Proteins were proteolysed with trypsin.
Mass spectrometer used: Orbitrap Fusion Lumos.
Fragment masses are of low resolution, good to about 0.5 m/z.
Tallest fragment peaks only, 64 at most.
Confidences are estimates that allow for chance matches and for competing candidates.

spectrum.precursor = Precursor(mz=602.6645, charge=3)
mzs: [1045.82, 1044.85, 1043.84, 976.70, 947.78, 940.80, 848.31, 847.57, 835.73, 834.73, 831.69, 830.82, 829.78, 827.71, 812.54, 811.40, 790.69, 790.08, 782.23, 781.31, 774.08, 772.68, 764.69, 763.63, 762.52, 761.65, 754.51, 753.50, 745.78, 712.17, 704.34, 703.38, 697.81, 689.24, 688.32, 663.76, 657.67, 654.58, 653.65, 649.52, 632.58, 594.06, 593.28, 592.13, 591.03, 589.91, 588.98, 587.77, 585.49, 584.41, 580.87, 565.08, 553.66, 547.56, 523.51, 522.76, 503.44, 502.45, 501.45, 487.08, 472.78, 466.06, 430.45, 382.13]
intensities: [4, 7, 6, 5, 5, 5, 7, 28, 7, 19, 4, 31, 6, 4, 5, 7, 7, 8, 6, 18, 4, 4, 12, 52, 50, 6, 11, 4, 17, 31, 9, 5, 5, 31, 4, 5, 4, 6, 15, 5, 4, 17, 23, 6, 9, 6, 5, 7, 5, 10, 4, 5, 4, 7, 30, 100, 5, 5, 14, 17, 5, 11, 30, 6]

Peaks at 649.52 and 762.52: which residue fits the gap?
Gap of 113.00 observed, consistent with residue mass 113.08 for leucine or isoleucine (L/I).

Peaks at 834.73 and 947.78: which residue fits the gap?
Gap: 113.05 | Match: leucine or isoleucine (L/I) | Residue mass: 113.08

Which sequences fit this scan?
FRDDDIPLAYVAIAVK
Certainty: confident

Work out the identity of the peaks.
430.45 [y4], 501.45 [y5], 763.63 [y7], 834.73 [y8], 947.78 [y9], 1044.85 [y10], 649.52 [b5], 762.52 [b6], 487.08 [b8²⁺], 653.65 [b11²⁺], 689.24 [b12²⁺], 745.78 [b13²⁺], 781.31 [b14²⁺], 830.82 [b15²⁺], 522.76 [b9²⁺ or y10²⁺], 502.45 [y5 iso1], 764.69 [y7 iso1], 835.73 [y8 iso1], 1045.82 [y10 iso1]

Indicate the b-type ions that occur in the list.
b5, b6, b8, b11, b12, b13, b14 and b15.

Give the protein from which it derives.
mitochondrial processing peptidase (SELMODRAFT_158279, D8SU22), residues 289 to 304 (not unique: other genes encoding it, 1).

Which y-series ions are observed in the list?
y4, y5, y7, y8, y9 and y10.